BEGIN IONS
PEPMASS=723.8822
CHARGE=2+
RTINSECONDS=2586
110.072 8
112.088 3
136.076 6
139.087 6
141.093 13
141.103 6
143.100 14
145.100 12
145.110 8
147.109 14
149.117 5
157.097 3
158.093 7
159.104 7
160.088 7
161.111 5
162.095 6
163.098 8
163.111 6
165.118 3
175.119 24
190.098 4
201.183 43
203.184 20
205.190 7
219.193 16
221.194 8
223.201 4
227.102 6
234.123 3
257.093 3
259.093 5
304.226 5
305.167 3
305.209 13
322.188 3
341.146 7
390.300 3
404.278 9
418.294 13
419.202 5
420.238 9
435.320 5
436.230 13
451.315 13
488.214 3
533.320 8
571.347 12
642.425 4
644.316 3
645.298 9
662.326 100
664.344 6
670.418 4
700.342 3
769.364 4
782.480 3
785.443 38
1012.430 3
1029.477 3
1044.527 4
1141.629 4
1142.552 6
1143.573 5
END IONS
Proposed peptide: [+304.2054]-LH[+15.9949]VDPENFR (confidence 90%)
Modifications: an iTRAQ 8-plex tag on the N-terminus and oxidation on H2 | Molecular formula: C57[13C]7H99N18[15N]O19 | Calculated monoisotopic mass: 1445.7570 Da | Mass error: -4.9 ppm | Bond coverage: 7 of 8 | Neutral mass: 1445.750 Da | Order not fixed by the main ion series: P5-E6
Explained peaks:
| m/z | ion |
|---|---|
| 110.072 | imm. H |
| 112.088 | imm. R-NH3 |
| 158.093 | y1-NH3 |
| 175.119 | y1 |
| 227.102 | PE internal |
| 322.188 | y2 |
| 341.146 | PEN internal |
| 390.300 | a1 |
| 418.294 | b1 |
| 419.202 | y3-NH3 |
| 436.230 | y3 |
| 488.214 | PENF internal |
| 571.347 | b2 |
| 642.425 | a3 |
| 644.316 | y5-H2O |
| 645.298 | y5-NH3 |
| 662.326 | y5 |
| 670.418 | b3 |
| 785.443 | b4 |
| 1029.477 | y8 |

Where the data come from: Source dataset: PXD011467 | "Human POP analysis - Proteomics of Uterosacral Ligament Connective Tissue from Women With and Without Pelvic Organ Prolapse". The sample was prepared from Homo sapiens. The proteins were cleaved with trypsin. These spectra were measured on Q Exactive.